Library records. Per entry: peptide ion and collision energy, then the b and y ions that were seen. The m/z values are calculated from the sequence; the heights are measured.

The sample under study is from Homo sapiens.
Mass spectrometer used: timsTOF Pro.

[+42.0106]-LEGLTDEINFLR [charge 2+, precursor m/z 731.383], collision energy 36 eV
285.145 100% (b2) | 342.166 98% (b3) | 1007.516 97% (y8) | 549.314 86% (y4) | 455.250 70% (b4) | 1177.621 70% (y10) | 1174.563 69% (b10) | 800.367 68% (b7)
662.398 66% (y5) | 906.468 63% (y7) | 556.298 60% (b5) | 791.441 54% (y6) | 671.325 53% (b6) | 1120.600 53% (y9)

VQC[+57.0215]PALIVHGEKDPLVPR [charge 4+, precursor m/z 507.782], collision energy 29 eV
680.391 100% (y12++) | 772.451 85% (y14++) | 291.192 82% (y5++) | 574.315 76% (y10++) | 736.933 75% (y13++) | 1147.622 73% (y10) | 388.165 71% (b3) | 1010.563 65% (y9)
371.240 61% (y3) | 556.255 55% (b5) | 581.377 53% (y5) | 824.499 53% (y7) | 484.324 53% (y4) | 1246.690 53% (y11) | 696.404 45% (y6) | 538.289 43% (b10++)
782.423 35% (b7)

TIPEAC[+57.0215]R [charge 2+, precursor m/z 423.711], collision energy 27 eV
335.150 100% (y2) | 406.187 96% (y3) | 632.282 90% (y5) | 215.139 66% (b2) | 535.229 59% (y4)

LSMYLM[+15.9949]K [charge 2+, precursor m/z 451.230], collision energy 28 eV
570.296 100% (y4) | 294.148 72% (y2) | 701.336 68% (y5) | 788.368 67% (y6) | 495.227 60% (b4) | 407.232 14% (y3)

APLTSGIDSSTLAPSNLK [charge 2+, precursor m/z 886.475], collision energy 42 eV
383.229 100% (b4) | 1214.626 77% (b13) | 640.366 70% (b7) | 470.261 59% (b5) | 527.282 54% (b6) | 1389.722 49% (y14) | 558.325 46% (y5) | 843.493 44% (y8)
629.362 43% (y6) | 1490.770 39% (y15) | 755.393 39% (b8) | 1017.557 33% (y10) | 1302.690 30% (y13) | 742.446 22% (y7) | 1132.584 21% (y11) | 1030.505 9% (b11)

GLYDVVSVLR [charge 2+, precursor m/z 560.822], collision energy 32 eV
573.372 100% (y5) | 672.440 56% (y6) | 787.467 48% (y7) | 474.303 40% (y4) | 950.531 35% (y8) | 449.203 28% (b4) | 387.271 24% (y3) | 548.271 23% (b5)

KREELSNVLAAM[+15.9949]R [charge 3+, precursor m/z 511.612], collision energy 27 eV
577.313 100% (y5) | 857.448 79% (b7) | 956.516 77% (b8) | 429.227 71% (b7++) | 464.229 61% (y4) | 543.289 58% (b4) | 743.405 55% (b6) | 478.762 52% (b8++)
676.381 51% (y6) | 656.373 47% (b5) | 790.424 33% (y7)

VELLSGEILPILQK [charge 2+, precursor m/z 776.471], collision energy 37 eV
342.202 100% (b3) | 598.392 67% (y5) | 599.340 65% (b6) | 455.286 56% (b4) | 1010.624 55% (y9) | 1097.656 48% (y10) | 728.383 47% (b7) | 953.603 47% (y8)
388.255 45% (y3) | 711.476 45% (y6) | 841.467 45% (b8) | 954.551 43% (b9) | 824.560 41% (y7) | 542.318 31% (b5) | 1323.825 26% (y12) | 1210.741 24% (y11)
229.118 11% (b2)

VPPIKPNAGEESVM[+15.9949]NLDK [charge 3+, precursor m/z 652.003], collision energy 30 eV
790.393 100% (b15++) | 318.655 94% (y5++) | 927.967 89% (y17++) | 879.441 84% (y16++) | 659.854 67% (b13++) | 262.140 64% (y2) | 1419.642 59% (y13) | 710.325 58% (y13++)
735.371 51% (y6) | 1137.509 44% (y10) | 822.403 43% (y7)

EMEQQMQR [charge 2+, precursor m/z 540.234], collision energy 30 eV
819.378 100% (y6) | 562.277 86% (y4) | 690.335 81% (y5) | 434.218 52% (y3) | 777.291 19% (b6) | 303.178 18% (y2) | 950.418 16% (y7) | 646.250 13% (b5)
390.133 12% (b3) | 261.090 11% (b2) | 518.192 10% (b4)

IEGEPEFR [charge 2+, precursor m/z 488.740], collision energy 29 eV
734.347 100% (y6) | 863.389 100% (y7) | 548.283 60% (y4) | 451.230 32% (y3) | 322.187 25% (y2) | 243.134 21% (b2) | 677.325 16% (y5) | 300.155 7% (b3)

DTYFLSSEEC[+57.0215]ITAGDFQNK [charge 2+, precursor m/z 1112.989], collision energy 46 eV
640.298 100% (b5) | 380.145 92% (b3) | 814.362 85% (b7) | 708.331 83% (y6) | 1498.648 65% (y13) | 880.416 57% (y8) | 943.404 54% (b8) | 651.310 53% (y5)
1072.447 52% (b9) | 527.214 48% (b4) | 1282.573 47% (y11) | 1153.531 44% (y10) | 727.330 43% (b6) | 536.283 38% (y4) | 779.368 38% (y7) | 1345.562 32% (b11)
1411.616 30% (y12) | 389.214 23% (y3) | 993.500 7% (y9) | 1585.680 7% (y14)

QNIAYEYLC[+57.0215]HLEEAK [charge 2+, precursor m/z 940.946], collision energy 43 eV
347.193 100% (y3) | 243.109 96% (b2) | 1291.599 89% (y10) | 1162.556 79% (y9) | 476.235 78% (y4) | 882.399 73% (b7) | 999.493 67% (y8) | 356.193 56% (b3)
589.319 56% (y5) | 590.293 54% (b5) | 886.409 53% (y7) | 726.378 52% (y6) | 1525.699 45% (y12) | 1454.662 44% (y11) | 427.230 33% (b4) | 719.336 30% (b6)
1292.573 30% (b10) | 1638.783 24% (y13) | 1663.742 15% (b13)

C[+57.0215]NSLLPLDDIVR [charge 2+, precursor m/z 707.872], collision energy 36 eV
940.546 100% (y8) | 502.298 68% (y4) | 827.462 68% (y7) | 730.409 59% (y6) | 617.325 53% (y5) | 588.281 50% (b5) | 1140.662 48% (y10)